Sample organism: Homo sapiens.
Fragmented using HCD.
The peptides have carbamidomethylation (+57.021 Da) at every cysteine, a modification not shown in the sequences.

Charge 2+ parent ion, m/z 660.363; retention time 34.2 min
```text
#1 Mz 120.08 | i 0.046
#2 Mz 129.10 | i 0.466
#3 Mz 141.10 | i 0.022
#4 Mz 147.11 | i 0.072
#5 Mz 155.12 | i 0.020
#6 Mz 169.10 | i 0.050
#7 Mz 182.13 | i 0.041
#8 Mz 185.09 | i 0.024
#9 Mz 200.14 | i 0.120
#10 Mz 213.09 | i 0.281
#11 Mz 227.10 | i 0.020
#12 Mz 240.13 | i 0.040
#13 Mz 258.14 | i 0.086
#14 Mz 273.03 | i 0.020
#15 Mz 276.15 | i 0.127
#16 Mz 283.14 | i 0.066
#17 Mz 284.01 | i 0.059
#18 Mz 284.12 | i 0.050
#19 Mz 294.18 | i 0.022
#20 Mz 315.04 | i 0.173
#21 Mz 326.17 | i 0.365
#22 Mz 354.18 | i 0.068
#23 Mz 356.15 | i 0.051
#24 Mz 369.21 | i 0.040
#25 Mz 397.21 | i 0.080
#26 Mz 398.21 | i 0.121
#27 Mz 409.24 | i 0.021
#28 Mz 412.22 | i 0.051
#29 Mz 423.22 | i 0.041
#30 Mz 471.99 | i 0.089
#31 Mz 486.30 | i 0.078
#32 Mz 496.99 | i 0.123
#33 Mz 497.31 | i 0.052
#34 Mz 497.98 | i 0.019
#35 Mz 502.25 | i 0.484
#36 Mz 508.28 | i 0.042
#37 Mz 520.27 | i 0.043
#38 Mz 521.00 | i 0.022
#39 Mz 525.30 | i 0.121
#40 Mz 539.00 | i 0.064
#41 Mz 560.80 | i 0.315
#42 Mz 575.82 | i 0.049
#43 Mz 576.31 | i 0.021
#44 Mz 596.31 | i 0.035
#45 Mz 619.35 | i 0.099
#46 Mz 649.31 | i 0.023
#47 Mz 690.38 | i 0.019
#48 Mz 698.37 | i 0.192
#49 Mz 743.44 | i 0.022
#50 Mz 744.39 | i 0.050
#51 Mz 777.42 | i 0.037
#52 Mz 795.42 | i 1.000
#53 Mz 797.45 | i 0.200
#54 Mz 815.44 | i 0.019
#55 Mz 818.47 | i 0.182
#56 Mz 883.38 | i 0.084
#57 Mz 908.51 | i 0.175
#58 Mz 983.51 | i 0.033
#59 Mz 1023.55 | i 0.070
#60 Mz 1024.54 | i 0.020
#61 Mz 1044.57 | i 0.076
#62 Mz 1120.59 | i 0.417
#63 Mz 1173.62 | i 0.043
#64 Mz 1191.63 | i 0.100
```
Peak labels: 147.11: y1, 276.15: y2, 502.25: y4, 698.37: y6, 795.42: y7, 398.21: y7^2, 908.51: y8, 1120.59: y10, 560.80: y10^2, 1191.63: y11, 596.31: y11^2, 200.14: b2, 412.22: b4, 525.30: b5, 818.47: b8, 1044.57: b10, 1173.62: b11, 129.10: y1-H2O, 258.14: y2-H2O, 777.42: y7-H2O, 182.13: b2-H2O, 508.28: b5-NH3, 497.31: a5, 141.10: internal AP-CO, 169.10: internal AP, 185.09: internal PD-CO, 213.09: internal PD, 227.10: internal PE, 284.12: internal APD, 294.18: internal PPV, 326.17: internal PDL, 356.15: internal PEE, 397.21: internal APDL, 423.22: internal PDLP, 520.27: internal PDLPP, 619.35: internal PDLPPV
Call: KAPDLPPVPEEK (99%)
Modifications: none
Formula: C60H98N14O19
Calculated monoisotopic mass: 1318.7133 Da
Matched intensity: 78%
Cleavages seen: 8 of 11
Protein: Transmembrane protein 52B (TMEM52B, Q4KMG9)
Location: 155-166
Measured neutral mass: 1318.711 Da